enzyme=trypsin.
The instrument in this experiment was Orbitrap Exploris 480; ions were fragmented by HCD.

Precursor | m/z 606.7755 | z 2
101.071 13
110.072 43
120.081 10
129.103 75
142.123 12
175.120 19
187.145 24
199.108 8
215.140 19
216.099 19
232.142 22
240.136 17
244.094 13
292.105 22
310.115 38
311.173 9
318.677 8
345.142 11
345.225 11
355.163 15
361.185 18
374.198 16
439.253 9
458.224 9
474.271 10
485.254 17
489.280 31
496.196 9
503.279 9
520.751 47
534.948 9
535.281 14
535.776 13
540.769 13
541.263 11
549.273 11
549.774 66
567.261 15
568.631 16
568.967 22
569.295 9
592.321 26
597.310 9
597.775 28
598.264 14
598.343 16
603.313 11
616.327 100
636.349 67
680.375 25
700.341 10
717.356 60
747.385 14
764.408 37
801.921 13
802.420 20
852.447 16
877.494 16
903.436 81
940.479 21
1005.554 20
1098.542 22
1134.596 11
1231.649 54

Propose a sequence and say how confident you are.
GDHWNEEGLR
Match confidence: 0.99

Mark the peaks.
110.072 = imm(H); 175.120 = y1; 292.105 = b3-H2O; 310.115 = b3; 345.225 = y3; 474.271 = y4; 496.196 = b4; 520.751 = y8²⁺; 597.775 = prec-H2O²⁺; 598.264 = prec-NH3²⁺; 603.313 = y5; 717.356 = y6; 903.436 = y7

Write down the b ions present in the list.
b3 and b4.